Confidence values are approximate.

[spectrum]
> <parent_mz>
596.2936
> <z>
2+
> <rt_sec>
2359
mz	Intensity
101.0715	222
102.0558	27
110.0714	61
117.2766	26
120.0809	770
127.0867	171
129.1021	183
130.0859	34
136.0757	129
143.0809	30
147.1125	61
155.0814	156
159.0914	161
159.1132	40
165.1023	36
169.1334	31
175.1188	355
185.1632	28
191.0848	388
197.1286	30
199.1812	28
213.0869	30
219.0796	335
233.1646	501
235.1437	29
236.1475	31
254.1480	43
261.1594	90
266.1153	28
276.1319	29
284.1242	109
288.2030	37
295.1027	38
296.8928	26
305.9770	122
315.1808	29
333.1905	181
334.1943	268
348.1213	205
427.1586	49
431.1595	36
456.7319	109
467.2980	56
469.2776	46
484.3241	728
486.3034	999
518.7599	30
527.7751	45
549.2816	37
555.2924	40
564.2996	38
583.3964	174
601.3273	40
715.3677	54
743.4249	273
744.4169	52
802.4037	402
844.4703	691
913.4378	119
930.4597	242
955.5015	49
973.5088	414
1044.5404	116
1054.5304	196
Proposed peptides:
- M(+15.99)AETC(+57.02)VPVLR - 90%
Modifications: oxidation on M1 and carbamidomethylation on C5
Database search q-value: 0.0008
Species: Homo sapiens
Precursor neutral mass: 1190.573 Da
Order not shown by the fragments: P7-V8
What each peak is: 102.0558 [imm(E)] | 155.0814 [b2-CH4SO] | 175.1188 [y1] | 191.0848 [a2] | 219.0796 [b2] | 284.1242 [b3-CH4SO] | 288.2030 [y2] | 348.1213 [b3] | 431.1595 [b4-H2O] | 467.2980 [y4-NH3] | 484.3241 [y4] | 564.2996 [p-CH4SO(2+)] | 583.3964 [y5] | 743.4249 [y6] | 844.4703 [y7] | 955.5015 [y8-H2O] | 973.5088 [y8] | 1044.5404 [y9]
Probably co-isolated: LFQSNDPTLR/2 at m/z 595.81, with 261.1594 [b2] | 486.3034 [y4] | 601.3273 [y5] | 715.3677 [y6] | 802.4037 [y7] | 930.4597 [y8]

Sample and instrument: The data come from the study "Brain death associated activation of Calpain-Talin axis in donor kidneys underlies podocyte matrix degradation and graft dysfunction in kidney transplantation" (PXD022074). The sample under study is from Homo sapiens. Sample details: run type: fraction series; material: kidney cortex biopsy, pooled; fraction: gel slice 08. The peptides result from digestion with trypsin. The mass spectrometer used for acquisition was Q Exactive HF.